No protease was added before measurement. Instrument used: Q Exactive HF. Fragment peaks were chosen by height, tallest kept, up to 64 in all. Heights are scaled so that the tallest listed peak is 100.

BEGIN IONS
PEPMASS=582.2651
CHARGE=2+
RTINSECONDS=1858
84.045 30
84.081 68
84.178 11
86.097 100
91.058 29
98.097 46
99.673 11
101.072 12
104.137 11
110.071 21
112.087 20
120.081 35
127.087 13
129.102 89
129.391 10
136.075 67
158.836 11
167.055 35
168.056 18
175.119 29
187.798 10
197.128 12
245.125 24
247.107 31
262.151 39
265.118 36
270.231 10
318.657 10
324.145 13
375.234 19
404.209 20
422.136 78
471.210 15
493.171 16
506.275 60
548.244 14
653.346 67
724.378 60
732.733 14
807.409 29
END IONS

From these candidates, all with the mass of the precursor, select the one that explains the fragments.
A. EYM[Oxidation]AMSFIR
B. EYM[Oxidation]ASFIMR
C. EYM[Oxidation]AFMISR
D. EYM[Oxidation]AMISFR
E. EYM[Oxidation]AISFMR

Choice C, EYM[Oxidation]AFMISR.

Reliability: firm, 99%
Peak assignments:
y1	175.119
y2	262.151
y3	375.234
y4	506.275
y5	653.346
y6	724.378
y2-NH3	245.125
b3-H2O	422.136
b4-H2O	493.171
a2	265.118
E-H2O immonium	84.045
L/I immonium	86.097
R-NH3 immonium	112.087
F immonium	120.081
Y immonium	136.075